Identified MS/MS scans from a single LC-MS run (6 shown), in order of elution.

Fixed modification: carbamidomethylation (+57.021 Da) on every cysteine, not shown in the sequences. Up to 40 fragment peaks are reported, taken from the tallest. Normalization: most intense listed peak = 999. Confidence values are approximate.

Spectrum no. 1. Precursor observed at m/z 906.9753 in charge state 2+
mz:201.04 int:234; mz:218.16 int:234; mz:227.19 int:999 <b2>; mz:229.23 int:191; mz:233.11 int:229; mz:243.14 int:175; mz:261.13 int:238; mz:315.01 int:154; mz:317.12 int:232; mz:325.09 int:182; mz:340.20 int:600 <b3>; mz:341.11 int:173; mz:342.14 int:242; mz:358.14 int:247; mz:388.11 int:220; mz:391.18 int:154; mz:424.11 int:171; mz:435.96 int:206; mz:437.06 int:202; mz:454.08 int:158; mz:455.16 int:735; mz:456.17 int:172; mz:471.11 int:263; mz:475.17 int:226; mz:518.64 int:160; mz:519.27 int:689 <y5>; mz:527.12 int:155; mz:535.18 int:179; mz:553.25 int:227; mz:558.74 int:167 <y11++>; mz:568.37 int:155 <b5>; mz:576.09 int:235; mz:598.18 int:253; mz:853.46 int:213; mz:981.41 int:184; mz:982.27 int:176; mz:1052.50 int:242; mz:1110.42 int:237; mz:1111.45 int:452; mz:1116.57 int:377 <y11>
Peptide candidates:
1) LLILDEPTNGLDPAGM[+15.9949]K, 90%
Mods: oxidation on M16 | Calculated monoisotopic mass: 1811.9339 Da | Matched intensity: 28% | Protein: Uncharacterized ABC transporter ATP-binding protein YdbJ (ydbJ, P96605) | Protein positions: 154-170

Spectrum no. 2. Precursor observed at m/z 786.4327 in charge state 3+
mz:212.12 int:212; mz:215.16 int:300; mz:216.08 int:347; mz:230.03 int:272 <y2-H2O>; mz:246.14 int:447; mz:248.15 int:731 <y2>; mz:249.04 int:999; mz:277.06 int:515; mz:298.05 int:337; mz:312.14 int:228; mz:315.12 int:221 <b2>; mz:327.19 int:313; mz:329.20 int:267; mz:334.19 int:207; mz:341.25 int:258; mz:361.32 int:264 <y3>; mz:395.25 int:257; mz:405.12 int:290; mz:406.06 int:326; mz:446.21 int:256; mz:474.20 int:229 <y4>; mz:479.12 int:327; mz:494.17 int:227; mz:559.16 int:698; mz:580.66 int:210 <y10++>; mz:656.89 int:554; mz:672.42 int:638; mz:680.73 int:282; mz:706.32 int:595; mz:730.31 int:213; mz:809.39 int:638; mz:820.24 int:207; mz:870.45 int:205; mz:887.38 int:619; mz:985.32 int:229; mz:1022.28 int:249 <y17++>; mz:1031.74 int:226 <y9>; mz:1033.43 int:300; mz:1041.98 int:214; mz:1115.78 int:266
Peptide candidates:
1) KWYELIVEHKEELADLITK, 90%
Mods: none | Calculated monoisotopic mass: 2356.2678 Da | Matched intensity: 17% | Protein: Succinate-semialdehyde dehydrogenase [NADP(+)] (gabD, P94428) | Protein positions: 55-73

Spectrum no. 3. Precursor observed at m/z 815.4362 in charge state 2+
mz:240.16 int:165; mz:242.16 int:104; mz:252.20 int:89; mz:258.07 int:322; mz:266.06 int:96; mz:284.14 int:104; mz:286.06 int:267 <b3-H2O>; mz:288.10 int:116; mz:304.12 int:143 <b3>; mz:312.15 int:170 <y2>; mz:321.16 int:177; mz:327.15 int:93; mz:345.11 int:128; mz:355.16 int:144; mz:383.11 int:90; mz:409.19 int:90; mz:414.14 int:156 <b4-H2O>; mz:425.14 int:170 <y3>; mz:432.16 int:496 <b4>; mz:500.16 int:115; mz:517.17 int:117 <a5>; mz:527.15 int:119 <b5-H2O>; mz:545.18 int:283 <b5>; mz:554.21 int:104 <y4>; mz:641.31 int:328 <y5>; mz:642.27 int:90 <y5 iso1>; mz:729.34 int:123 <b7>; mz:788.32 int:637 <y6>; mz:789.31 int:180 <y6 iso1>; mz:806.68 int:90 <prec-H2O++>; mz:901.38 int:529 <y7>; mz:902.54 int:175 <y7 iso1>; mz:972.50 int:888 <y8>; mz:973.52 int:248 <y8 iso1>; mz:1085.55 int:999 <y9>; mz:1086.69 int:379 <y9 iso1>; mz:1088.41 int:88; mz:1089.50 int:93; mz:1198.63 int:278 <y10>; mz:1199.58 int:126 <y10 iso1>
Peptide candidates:
1) SSEQILALFSELHR, 99%
Mods: none | Calculated monoisotopic mass: 1628.8522 Da | Matched intensity: 78% | Protein: Uncharacterized ABC transporter ATP-binding protein YvrO (yvrO, O34979) | Protein positions: 176-189

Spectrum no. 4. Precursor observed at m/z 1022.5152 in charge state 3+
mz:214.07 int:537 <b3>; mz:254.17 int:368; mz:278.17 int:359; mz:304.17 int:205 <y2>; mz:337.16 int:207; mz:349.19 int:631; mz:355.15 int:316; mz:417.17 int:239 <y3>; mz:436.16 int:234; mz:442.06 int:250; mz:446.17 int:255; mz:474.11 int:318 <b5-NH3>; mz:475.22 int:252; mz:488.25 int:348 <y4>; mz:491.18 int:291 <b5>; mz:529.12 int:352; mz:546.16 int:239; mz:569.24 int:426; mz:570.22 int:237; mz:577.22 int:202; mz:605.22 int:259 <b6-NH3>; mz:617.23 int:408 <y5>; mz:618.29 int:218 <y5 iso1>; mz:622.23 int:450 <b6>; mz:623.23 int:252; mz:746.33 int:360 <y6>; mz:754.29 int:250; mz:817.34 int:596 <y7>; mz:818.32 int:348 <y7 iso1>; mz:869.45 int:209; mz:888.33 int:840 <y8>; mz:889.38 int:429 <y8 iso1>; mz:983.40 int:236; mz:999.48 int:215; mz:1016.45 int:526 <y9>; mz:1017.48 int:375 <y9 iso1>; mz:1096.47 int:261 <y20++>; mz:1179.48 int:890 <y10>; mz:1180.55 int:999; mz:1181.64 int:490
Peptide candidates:
1) AAAYNMPGVTVDGKDILAVYQAAEEAIER, 90%
Mods: none | Calculated monoisotopic mass: 3064.5176 Da | Matched intensity: 53% | Protein: Acetoin:2,6-dichlorophenolindophenol oxidoreductase subunit alpha (acoA, O31404) | Protein positions: 203-231

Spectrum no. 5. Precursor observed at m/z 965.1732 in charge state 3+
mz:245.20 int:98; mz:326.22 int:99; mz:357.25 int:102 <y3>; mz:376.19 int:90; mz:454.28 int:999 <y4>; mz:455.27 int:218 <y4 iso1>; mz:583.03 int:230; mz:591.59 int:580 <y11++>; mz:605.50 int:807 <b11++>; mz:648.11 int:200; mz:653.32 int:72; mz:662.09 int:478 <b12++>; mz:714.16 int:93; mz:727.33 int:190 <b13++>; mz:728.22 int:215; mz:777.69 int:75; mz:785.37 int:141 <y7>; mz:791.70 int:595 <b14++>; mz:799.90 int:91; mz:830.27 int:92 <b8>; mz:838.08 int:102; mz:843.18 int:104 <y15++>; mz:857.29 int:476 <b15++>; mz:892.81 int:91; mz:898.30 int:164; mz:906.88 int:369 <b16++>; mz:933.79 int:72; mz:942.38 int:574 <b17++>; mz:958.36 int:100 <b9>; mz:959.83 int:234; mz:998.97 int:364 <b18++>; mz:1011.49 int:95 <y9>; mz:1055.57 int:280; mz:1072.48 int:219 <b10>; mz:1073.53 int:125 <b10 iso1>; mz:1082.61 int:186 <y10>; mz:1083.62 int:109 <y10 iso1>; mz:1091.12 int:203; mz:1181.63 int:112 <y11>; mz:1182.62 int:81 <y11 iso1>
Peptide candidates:
1) SGALRDMVQNHIMQMVALLAMEPPIK, 99%
Mods: none | Calculated monoisotopic mass: 2892.4846 Da | Matched intensity: 75% | Protein: Glucose-6-phosphate 1-dehydrogenase (zwf, P54547) | Protein positions: 231-256

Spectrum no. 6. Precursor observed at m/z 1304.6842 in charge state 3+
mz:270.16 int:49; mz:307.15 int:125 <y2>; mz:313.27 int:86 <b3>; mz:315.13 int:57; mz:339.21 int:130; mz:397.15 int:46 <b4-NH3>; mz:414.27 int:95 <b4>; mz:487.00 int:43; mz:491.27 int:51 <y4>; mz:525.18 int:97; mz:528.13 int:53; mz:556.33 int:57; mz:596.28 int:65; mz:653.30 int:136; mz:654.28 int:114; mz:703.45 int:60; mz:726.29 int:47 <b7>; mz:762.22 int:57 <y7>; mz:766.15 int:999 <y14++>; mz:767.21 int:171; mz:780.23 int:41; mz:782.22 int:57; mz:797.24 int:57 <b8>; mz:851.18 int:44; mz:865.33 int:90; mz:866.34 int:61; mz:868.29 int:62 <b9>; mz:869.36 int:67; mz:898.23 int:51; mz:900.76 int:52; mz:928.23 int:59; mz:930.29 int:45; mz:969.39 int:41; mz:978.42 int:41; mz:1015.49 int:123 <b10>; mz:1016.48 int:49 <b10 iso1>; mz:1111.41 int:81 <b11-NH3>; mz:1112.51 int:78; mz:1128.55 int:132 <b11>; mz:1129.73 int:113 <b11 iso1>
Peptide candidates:
1) QAITPNTAAFLFEPIQGEAGIVIPPEGFLQEAAAICK, 90%
Mods: only the fixed ones | Calculated monoisotopic mass: 3911.0179 Da | Matched intensity: 55% | Protein: Ornithine aminotransferase (rocD, P38021) | Protein positions: 184-220

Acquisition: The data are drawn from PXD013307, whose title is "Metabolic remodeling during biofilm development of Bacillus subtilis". Organism(s): Bacillus subtilis subsp. subtilis NCIB 3610 = ATCC 6051 = DSM 10. The protease here was trypsin. Dissociation method: HCD. Fragment m/z values are accurate only to about 0.5.